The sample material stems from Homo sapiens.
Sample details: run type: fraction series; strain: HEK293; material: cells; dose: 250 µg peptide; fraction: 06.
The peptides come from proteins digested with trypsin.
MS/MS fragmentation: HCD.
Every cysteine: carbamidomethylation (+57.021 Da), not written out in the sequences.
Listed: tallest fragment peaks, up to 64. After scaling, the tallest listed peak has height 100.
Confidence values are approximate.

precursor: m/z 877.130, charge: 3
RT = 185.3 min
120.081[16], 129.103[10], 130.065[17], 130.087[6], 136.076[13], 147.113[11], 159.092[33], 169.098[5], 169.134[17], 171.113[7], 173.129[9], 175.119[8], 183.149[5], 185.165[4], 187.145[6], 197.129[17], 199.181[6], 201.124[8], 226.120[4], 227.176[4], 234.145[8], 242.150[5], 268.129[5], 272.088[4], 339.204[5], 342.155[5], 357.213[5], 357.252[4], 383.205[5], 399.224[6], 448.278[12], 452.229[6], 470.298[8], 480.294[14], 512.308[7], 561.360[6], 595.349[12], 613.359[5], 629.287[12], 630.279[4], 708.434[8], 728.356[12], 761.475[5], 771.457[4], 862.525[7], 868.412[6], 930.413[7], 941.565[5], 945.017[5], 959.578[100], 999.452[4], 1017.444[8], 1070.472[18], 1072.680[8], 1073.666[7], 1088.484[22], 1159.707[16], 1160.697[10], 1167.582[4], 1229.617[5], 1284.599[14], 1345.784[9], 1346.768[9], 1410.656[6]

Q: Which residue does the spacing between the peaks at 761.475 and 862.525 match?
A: With a residue mass of 101.048, threonine (T) matches the gap of 101.050.

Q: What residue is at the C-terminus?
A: Lysine [K].

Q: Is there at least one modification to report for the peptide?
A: Nope.

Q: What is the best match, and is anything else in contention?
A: GFHMGVVSDSAPVWSLPTSLLTISK, probability 0.99

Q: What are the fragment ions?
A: 120.081 -> imm F | 129.103 -> y1-H2O | 130.087 -> y1-NH3 | 147.113 -> y1 | 159.092 -> imm W | 169.098 -> int(AP) | 169.134 -> int(PV-CO) | 173.129 -> int(SL-CO) | 197.129 -> int(PV) | 199.181 -> int(LL-CO) | 201.124 -> int(SL) | 227.176 -> int(LL) | 234.145 -> y2 | 342.155 -> b3 | 383.205 -> int(PVW) | 399.224 -> int(SLPT) | 448.278 -> y4 | 480.294 -> y9^2 | 512.308 -> int(PTSLL) | 561.360 -> y5 | 613.359 -> int(PTSLLT) | 629.287 -> b6 | 728.356 -> b7 | 761.475 -> y7 | 771.457 -> y14^2 | 862.525 -> y8 | 930.413 -> b9 | 941.565 -> y9-H2O | 959.578 -> y9 | 999.452 -> b10-H2O | 1017.444 -> b10 | 1070.472 -> b11-H2O | 1088.484 -> b11 | 1159.707 -> y11 | 1284.599 -> b13 | 1345.784 -> y12

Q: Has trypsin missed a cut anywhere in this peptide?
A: None present.

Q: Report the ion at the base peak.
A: The peak at m/z 959.578 is assigned to y9, which represents the last 9 residues (PTSLLTISK), charge 1+.